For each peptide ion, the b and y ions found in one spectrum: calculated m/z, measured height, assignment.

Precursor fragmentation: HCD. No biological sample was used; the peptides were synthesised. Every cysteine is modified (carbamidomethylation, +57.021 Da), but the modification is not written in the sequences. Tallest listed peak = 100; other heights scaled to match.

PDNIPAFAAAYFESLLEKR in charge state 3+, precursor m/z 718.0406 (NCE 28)
(175.119 3.4) [y1] (213.087 8.7) [b2] (303.214 5.4) [y2] (327.130 45.9) [b3] (329.716 0.4) [y5(2+)] (373.232 1.3) [y6(2+)]
(432.257 3.8) [y3] (437.753 0.8) [y7(2+)] (440.214 24.3) [b4] (511.287 3.0) [y8(2+)] (537.267 1.0) [b5] (545.341 3.9) [y4]
(592.819 3.2) [y9(2+)] (608.304 1.6) [b6] (628.338 1.8) [y10(2+)] (658.425 2.0) [y5] (663.856 4.0) [y11(2+)] (699.375 3.0) [y12(2+)]
(745.457 7.5) [y6] (755.372 2.9) [b7] (772.909 5.2) [y13(2+)] (808.428 4.0) [y14(2+)] (826.409 2.3) [b8] (856.954 100.0) [y15(2+)]
(874.499 8.0) [y7] (897.446 2.1) [b9] (913.496 4.7) [y16(2+)] (968.484 4.7) [b10] (970.517 5.2) [y17(2+)] (1021.568 9.8) [y8]
(1028.031 4.0) [y18(2+)] (1131.547 1.8) [b11] (1184.631 8.8) [y9] (1255.668 5.6) [y10] (1326.705 5.2) [y11] (1397.742 2.5) [y12]
(1544.811 0.7) [y13] (1712.901 0.9) [y15]

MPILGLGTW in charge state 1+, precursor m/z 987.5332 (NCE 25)
(205.097 4.2) [y1] (229.101 4.7) [b2] (306.145 7.4) [y2] (342.185 40.0) [b3] (363.166 7.2) [y3] (455.269 46.7) [b4]
(476.250 5.6) [y4] (512.290 55.6) [b5] (533.272 26.4) [y5] (625.374 100.0) [b6] (646.356 66.8) [y6] (682.396 44.8) [b7]
(759.440 6.1) [y7] (783.443 57.5) [b8] (856.493 17.4) [y8]

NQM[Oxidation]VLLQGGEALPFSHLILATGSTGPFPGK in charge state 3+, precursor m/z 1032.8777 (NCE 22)
(147.113 2.8) [y1] (243.109 28.4) [b2] (301.187 20.0) [y3] (390.144 27.3) [b3] (489.213 46.3) [b4] (545.308 3.6) [y5]
(602.297 41.3) [b5] (715.381 39.6) [b6] (748.417 4.0) [y15(2+)] (790.409 2.8) [y8] (791.933 3.6) [y16(2+)] (843.439 28.4) [b7]
(847.431 9.4) [y9] (900.461 10.3) [b8] (913.994 76.0) [y18(2+)] (926.475 6.0) [b17(2+)] (957.482 4.4) [b9] (970.536 13.4) [y19(2+)]
(983.017 15.6) [b18(2+)] (1006.054 9.9) [y20(2+)] (1019.516 18.1) [y11] (1039.559 11.3) [b19(2+)] (1070.575 6.8) [y21(2+)] (1075.077 10.2) [b20(2+)]
(1086.525 4.9) [b10] (1099.086 22.5) [y22(2+)] (1125.601 6.4) [b21(2+)] (1127.597 100.0) [y23(2+)] (1132.600 17.6) [y12] (1157.562 7.1) [b11]
(1191.626 56.4) [y24(2+)] (1245.684 6.4) [y13] (1248.152 59.8) [b24(2+)] (1248.168 59.8) [y25(2+)] (1270.646 22.7) [b12] (1304.710 49.4) [y26(2+)]
(1354.245 23.1) [y27(2+)] (1398.723 8.4) [b27(2+)] (1427.762 20.8) [y28(2+)]